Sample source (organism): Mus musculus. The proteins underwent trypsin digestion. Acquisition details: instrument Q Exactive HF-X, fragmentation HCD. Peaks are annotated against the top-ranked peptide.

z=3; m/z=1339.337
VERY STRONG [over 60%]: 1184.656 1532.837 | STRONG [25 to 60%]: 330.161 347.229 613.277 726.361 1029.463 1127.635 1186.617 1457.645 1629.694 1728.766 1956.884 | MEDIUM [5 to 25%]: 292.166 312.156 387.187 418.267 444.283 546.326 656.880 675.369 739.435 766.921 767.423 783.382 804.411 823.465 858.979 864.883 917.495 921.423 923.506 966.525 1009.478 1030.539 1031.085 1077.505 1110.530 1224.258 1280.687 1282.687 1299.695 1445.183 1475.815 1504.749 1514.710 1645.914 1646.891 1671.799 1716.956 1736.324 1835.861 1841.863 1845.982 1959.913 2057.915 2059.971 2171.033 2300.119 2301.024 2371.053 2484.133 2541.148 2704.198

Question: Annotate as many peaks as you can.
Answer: {"347.229": "y3 +LSK", "418.267": "y4 +A", "546.326": "y5 +Q", "675.369": "y6 +E", "804.411": "y7 +E", "917.495": "y8 +L", "1127.635": "y10 +PL", "1184.656": "y11 +G", "656.880": "y12²⁺ +K", "1475.815": "y13 +Y", "1532.837": "y14 +G", "766.921": "y14²⁺", "1645.914": "y15 +L", "823.465": "y15²⁺", "1716.956": "y16 +A", "858.979": "y16²⁺", "1845.982": "y17 +E", "923.506": "y17²⁺", "330.161": "b2 +[Acetyl]-MR", "387.187": "b3 +G", "613.277": "b5 +PE", "726.361": "b6 +L", "783.382": "b7 +G", "1009.478": "b9 +PE", "1110.530": "b10 +T", "1457.645": "b13 +SME", "1629.694": "b15 +GD", "1728.766": "b16 +V", "864.883": "b16²⁺", "1841.863": "b17 +L", "921.423": "b17²⁺", "1956.884": "b18 +D", "2057.915": "b19 +T", "1029.463": "b19²⁺", "1445.183": "b27²⁺", "1077.505": "b20-NH3²⁺", "292.166": "internal YK", "767.423": "y14²⁺ isotope"}

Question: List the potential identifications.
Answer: [Acetyl]-MRGPELGPETSMEGDVLDTLEALGYKGPLLEEQALSK
Probability correct: 99%
Next best: -

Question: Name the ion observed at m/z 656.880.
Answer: The peak at m/z 656.880 is assigned to y12²⁺, which represents the last 12 residues (KGPLLEEQALSK), charge 2+.